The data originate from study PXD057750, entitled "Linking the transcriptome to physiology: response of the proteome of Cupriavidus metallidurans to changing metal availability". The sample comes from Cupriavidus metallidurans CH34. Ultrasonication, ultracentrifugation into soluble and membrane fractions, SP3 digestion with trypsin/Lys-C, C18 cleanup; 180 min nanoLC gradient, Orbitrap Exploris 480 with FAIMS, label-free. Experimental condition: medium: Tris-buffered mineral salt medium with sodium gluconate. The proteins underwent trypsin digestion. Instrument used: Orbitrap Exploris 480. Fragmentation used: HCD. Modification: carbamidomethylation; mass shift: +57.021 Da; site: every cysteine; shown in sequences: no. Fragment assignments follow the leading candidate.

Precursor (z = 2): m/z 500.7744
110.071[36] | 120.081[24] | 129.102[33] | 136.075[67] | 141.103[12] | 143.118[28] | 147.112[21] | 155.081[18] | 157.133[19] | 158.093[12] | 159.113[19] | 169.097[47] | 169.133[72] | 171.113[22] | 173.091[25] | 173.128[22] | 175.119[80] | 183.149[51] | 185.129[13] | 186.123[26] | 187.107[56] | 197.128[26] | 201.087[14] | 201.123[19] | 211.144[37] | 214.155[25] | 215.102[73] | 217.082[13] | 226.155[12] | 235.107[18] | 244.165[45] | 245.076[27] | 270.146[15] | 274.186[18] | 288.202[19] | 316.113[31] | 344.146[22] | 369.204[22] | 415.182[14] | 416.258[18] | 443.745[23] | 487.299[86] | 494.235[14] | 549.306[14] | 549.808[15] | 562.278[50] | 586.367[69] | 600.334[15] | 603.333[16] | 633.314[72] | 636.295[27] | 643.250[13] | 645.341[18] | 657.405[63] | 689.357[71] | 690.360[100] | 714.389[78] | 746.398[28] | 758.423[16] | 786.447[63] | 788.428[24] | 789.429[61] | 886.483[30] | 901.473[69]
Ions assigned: 175.119 is y1 +R, 288.202 is y2 +L, 416.258 is y3 +Q, 487.299 is y4 +A, 586.367 is y5 +V, 657.405 is y6 +A, 786.447 is y7 +E, 901.473 is y8 +D, 215.102 is b2 +VD, 344.146 is b3 +E, 415.182 is b4 +A, 158.093 is y1-NH3, 187.107 is a2, 316.113 is int DEA
Sequence: VDEAVAQLR (prob. 99%)
PTMs: none
Calculated monoisotopic mass: 999.5349 Da
Bond coverage: 8 of 8
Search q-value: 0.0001
Protein: Gluconate 5-dehydrogenase (5-keto-D-gluconate 5-reductase) (Rmet_5878, Q1LAT9)